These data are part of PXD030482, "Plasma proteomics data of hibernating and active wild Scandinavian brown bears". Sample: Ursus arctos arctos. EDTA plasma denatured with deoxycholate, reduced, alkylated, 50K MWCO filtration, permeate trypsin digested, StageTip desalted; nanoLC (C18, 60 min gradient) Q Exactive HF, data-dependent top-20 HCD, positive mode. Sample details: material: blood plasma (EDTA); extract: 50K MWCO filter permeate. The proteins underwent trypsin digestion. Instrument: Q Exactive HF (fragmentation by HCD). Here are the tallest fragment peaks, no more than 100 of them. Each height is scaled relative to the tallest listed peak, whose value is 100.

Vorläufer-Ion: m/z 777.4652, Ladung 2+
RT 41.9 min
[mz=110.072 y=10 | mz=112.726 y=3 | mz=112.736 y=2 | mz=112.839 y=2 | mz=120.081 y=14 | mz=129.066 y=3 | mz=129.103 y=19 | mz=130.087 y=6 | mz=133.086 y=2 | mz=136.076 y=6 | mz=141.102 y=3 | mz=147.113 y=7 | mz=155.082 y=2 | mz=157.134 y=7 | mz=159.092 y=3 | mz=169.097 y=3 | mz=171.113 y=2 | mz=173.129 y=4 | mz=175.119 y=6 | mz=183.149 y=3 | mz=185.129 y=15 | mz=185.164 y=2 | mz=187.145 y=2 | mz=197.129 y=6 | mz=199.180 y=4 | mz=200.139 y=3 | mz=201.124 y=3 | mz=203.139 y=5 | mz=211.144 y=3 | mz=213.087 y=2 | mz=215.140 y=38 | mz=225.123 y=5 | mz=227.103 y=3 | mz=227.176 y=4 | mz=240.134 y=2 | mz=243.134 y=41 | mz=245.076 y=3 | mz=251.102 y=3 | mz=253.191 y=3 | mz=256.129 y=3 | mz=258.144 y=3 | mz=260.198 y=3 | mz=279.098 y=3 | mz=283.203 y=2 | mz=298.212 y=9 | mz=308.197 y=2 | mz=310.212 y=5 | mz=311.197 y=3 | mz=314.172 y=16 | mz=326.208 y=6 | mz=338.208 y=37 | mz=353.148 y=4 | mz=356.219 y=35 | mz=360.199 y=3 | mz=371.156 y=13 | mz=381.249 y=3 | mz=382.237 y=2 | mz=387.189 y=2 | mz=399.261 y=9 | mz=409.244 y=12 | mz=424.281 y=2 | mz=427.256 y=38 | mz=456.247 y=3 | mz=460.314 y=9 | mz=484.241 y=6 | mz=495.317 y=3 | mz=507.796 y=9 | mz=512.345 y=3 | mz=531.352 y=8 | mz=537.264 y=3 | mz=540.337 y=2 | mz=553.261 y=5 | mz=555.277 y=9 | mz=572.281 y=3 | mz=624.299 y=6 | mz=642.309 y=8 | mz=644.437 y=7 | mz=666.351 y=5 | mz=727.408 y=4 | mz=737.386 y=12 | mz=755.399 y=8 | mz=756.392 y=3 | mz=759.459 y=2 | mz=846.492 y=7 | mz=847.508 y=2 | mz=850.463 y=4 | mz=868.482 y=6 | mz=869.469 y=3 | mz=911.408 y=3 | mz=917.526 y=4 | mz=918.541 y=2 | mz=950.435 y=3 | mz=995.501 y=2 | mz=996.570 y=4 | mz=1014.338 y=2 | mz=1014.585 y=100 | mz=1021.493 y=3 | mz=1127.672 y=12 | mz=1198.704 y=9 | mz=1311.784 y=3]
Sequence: EILALPASDLASLLK - 0.99
Modified residues: none
Precursor neutral mass: 1552.916 Da
Identified fragments:
y1-H2O+ 129.103
y1-NH3+ 130.087
PA-CO internal 141.102
y1+ 147.113
LA-CO internal 157.134
PA internal 169.097
SL-CO internal 173.129
LP-CO internal 183.149
LA internal 185.129
IL-CO internal 199.180
SL internal 201.124
LP internal 211.144
a2+ 215.140
b2-H2O+ 225.123
IL internal 227.176
b2+ 243.134
PAS internal 256.129
y2+ 260.198
ILA internal 298.212
b3-H2O+ 338.208
b3+ 356.219
PASD internal 371.156
ASDL internal 387.189
a4+ 399.261
b4-H2O+ 409.244
b4+ 427.256
y4+ 460.314
PASDL internal 484.241
y10++ 507.796
a5+ 512.345
y5+ 531.352
b5+ 540.337
PASDLA internal 555.277
y6+ 644.437
y7+ 759.459
y8+ 846.492
y9+ 917.526
y10-H2O+ 996.570
y10+ 1014.585
y11+ 1127.672
y12+ 1198.704
y13+ 1311.784